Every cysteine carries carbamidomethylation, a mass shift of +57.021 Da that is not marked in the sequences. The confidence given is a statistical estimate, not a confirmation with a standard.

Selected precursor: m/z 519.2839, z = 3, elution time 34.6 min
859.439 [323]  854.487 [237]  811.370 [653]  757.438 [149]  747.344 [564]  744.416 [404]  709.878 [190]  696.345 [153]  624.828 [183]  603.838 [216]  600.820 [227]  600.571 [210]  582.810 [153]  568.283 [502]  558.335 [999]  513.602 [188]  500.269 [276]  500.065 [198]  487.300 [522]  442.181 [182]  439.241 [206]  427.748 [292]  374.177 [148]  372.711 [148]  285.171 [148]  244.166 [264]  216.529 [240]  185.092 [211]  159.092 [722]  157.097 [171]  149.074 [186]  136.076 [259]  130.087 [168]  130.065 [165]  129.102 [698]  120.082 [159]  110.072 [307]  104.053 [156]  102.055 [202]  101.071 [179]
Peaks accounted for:
  244.17 y2 +PK
  558.34 y5 +DKA
  129.10 y1-H2O
  130.09 y1-NH3
  513.60 precursor-NH3³⁺
  102.06 Imm-E
Candidate: KVESPETNIDKAPK - tentative
Precursor neutral mass: 1554.830 Da
Apparently also in the isolation window: GRAPGEQDWASRPK [z=3] - b5 439.24, y4 487.30, b6 568.28, b7 696.35, y6 744.42, b8 811.37, y7 859.44

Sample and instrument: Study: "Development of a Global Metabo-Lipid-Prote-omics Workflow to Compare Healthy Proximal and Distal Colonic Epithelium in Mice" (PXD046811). The sample originates from Mus musculus. enzyme=trypsin. Instrument: Q Exactive HF-X; fragmentation: HCD.